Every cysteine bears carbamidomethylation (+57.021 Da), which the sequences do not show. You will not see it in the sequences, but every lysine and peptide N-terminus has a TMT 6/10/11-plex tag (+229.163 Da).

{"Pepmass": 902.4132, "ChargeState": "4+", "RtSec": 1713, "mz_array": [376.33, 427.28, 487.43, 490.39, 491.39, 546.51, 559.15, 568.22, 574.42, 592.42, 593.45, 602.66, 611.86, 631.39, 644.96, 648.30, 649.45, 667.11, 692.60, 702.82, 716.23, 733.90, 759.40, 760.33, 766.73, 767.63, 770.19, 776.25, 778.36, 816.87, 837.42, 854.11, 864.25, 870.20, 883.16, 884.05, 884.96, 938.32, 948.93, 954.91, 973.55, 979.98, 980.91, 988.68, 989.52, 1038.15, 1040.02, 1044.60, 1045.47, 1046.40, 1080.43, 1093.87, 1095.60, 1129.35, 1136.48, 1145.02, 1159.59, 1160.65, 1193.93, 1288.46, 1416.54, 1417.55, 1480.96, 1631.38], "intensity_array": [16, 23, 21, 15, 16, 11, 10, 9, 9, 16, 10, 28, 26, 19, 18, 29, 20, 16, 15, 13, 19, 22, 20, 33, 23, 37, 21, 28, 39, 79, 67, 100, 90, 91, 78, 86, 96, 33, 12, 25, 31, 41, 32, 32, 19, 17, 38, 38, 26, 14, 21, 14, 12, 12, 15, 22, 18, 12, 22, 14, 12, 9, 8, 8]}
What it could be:
  VEEEQEADEEDVS(ph)EEEAESKEGTNK 0.80
  VEEEQEADEEDVSEEEAES(ph)KEGTNK 0.20
The site of the modification is ambiguous.
Protein match: Thioredoxin-related transmembrane protein 1 (TMX1, Q9H3N1)
Protein's organism: Homo sapiens
Precursor neutral mass: 3605.624 Da
Ion assignments, taking the likeliest candidate: y1 (376.33), y2 (490.39), y3-NH3 (574.42), y4-NH3 (631.39), y4 (648.30), y14³⁺ (692.60), b4 (716.23), y5-H2O (759.40), y10²⁺ (776.25), b6 (973.55), b15-H3PO4²⁺ (979.98), y13²⁺ (988.68), y14²⁺ (1038.15), b7 (1044.60), b7 M+1 (1045.47), b17-H3PO4²⁺ (1080.43), b16²⁺ or y24³⁺ (1093.87), y15²⁺ (1095.60), b17²⁺ (1129.35), b8 (1159.59), b8 M+1 (1160.65), b18²⁺ (1193.93), b9 (1288.46)

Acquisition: The material is from Homo sapiens. The sample: strain: ALL-5 primary acute lymphoblastic leukemia cells; material: cells (G1 phase, elutriated); health: acute lymphoblastic leukemia; medium: Iscove's Modified Dulbecco's Medium with supplements; extract: phosphopeptide enriched (TiO2 and Fe-NTA). Protein digestion was performed with trypsin. Instrument = Orbitrap Fusion Lumos. Low-resolution MS/MS; allow 0.5 m/z on fragment masses.